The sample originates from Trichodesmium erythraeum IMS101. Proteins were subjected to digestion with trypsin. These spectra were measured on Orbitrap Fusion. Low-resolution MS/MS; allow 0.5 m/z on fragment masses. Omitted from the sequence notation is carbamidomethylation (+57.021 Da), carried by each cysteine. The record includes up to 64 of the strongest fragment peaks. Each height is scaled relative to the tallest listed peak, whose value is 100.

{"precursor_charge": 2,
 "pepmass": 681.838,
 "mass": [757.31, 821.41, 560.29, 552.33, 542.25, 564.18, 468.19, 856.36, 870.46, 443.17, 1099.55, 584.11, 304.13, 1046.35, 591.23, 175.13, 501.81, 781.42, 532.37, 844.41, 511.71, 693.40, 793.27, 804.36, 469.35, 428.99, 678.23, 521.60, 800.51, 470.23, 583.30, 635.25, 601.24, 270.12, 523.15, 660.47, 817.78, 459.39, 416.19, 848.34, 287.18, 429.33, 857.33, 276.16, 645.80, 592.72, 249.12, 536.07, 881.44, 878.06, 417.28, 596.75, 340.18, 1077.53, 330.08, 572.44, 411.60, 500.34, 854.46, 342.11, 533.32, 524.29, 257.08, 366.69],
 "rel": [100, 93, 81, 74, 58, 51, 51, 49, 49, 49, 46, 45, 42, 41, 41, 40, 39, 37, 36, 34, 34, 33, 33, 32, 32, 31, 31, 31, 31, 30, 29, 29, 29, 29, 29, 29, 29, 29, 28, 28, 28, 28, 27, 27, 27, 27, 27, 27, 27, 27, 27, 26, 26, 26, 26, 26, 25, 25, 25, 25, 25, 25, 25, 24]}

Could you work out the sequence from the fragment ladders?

The precursor at m/z 681.838, charge 2+, has a neutral mass of 1361.661 Da.

y ladder as read from the C-terminus, with water plus a proton (19.018) as the base:
y1 175.13: +156.11 = R
y2 304.13: +129.00 = E
y3 417.28: +113.15 = L/I
y4 564.18: +146.90 = a mass that would fit F, or M(+15.99)
y5 693.40: +129.22 = E
y6 821.41: +128.01 = K/Q
MH+ minus the last y ion: 541.26 = an open gap

From the N-terminus, the b series, with one proton (1.007) as its origin:
b? 429.33: +428.32 = an open gap
b? 542.25: +112.92 = L/I

Putting the steps together: (428.32 Da)L(K/Q)E(146.90 Da)LER. This is not a full sequence. L is written for L/I.

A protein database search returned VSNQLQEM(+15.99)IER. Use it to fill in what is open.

VSNQ accounts for the 428.32 gap (calc. 428.202).
M(+15.99) accounts for the 146.90 gap (calc. 147.035).
Whole peptide: calculated 1361.661 Da, measured 1361.661.

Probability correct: 0.99
Ion assignments:
- 175.13: y1
- 287.18: y2-NH3
- 304.13: y2
- 417.28: y3
- 429.33: b4
- 468.19: y7^2+
- 542.25: b5
- 564.18: y4
- 693.40: y5
- 781.42: b7-H2O
- 821.41: y6